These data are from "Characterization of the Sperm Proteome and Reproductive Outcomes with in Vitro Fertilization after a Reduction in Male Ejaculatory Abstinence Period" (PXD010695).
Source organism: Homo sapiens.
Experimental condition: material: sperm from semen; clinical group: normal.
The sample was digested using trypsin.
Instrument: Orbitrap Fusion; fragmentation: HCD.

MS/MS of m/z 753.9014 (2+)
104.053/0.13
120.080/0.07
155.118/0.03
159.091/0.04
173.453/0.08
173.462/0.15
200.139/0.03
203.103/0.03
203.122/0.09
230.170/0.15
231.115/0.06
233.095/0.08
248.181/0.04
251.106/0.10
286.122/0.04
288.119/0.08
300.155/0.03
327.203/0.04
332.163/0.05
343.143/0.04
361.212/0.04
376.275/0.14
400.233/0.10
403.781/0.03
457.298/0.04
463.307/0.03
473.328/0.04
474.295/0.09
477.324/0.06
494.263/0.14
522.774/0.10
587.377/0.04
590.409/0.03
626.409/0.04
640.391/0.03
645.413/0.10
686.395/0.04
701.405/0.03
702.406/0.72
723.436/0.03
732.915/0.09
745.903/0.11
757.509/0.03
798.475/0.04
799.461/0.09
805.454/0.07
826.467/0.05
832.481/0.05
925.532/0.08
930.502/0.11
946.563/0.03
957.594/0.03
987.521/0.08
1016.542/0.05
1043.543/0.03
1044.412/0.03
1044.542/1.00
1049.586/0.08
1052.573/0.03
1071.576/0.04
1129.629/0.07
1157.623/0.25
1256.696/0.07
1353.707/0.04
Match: (+229.16)-MLLDPMGGIVMT
Match probability: 99%
Modifications: a TMT 6/10/11-plex tag on the N-terminus | Theoretical neutral mass: 1505.7859 Da | Precursor mass error: +1.6 ppm | Share of listed intensity explained: 59% | Bond coverage: 10 of 11 | Source protein: T-complex protein 1 subunit gamma (CCT3, P49368) | Position in protein: 49-60 | Organism: Homo sapiens | Observed mass: 1505.788 Da | Order not shown by the fragments: M11-T12
Explained peaks: 104.053: imm(M), 203.122: int. VM-CO, 230.170: cleaved tag, 231.115: int. VM, 233.095: y2-H2O, 251.106: y2, 286.122: int. PMG, 327.203: int. GGIV, 332.163: y3-H2O, 343.143: int. PMGG, 361.212: b1, 474.295: b2, 587.377: b3, 702.406: b4, 799.461: b5, 930.502: b6, 987.521: b7, 1016.542: a8, 1044.542: b8, 1129.629: a9, 1157.623: b9, 1256.696: b10